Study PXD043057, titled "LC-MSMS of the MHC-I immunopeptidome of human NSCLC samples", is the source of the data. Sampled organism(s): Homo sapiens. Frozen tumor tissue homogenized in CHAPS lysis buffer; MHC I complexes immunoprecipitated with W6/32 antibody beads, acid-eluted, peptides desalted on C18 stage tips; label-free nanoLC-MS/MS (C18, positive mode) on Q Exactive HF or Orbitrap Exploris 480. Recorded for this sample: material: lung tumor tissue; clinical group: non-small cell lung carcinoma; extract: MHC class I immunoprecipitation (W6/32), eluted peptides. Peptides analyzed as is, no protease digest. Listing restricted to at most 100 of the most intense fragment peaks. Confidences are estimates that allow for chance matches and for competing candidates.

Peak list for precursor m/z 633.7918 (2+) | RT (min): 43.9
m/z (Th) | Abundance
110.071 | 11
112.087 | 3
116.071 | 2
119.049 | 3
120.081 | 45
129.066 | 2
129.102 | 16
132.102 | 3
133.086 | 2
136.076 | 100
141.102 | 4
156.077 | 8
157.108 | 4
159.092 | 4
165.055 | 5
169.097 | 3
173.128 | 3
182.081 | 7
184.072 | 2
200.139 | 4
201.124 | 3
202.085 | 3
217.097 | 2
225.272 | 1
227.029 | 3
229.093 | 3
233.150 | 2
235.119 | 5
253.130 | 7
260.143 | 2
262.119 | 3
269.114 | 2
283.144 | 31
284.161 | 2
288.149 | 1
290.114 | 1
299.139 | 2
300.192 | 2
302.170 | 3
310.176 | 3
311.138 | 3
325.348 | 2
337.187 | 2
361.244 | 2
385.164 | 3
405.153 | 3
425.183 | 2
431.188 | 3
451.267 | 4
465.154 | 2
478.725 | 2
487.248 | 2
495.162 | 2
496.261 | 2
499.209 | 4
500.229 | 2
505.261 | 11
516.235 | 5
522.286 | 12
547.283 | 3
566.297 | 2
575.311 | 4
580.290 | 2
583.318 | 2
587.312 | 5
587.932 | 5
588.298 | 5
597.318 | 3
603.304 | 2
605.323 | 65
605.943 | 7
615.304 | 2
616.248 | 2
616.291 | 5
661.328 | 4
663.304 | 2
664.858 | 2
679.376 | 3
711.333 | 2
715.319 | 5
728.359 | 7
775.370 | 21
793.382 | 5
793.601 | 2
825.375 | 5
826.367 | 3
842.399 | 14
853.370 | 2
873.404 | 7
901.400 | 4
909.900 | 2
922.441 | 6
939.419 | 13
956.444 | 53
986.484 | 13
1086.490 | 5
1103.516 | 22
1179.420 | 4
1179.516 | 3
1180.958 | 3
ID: YFNNMRMKY (confident, 99%)
Error: +0.4 ppm
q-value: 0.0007
Protein match: WD repeat-containing protein 44 (WDR44, Q5JSH3)
Location: 546-554
Taxon: Homo sapiens
Neutral mass: 1265.569 Da
Peak assignments: immonium Y at 136.08; y7 at 956.44; immonium F at 120.08; a2 at 283.14; y8 at 1103.52; y6 at 842.40; y7-NH3 at 939.42; y1 at 182.08; y5 at 728.36; y6-NH3 at 825.38; internal NNMR at 516.24; y8-NH3 at 1086.49; b6 at 826.37; internal NN at 229.09; internal MRMK at 547.28; immonium R-NH3 at 112.09; y4 at 597.32; internal FN at 262.12; b2 at 311.14; y2 at 310.18; y7^2 at 478.73; y4-NH3 at 580.29; internal MK at 260.14; y5-NH3 at 711.33; b3 at 425.18; internal MR at 288.15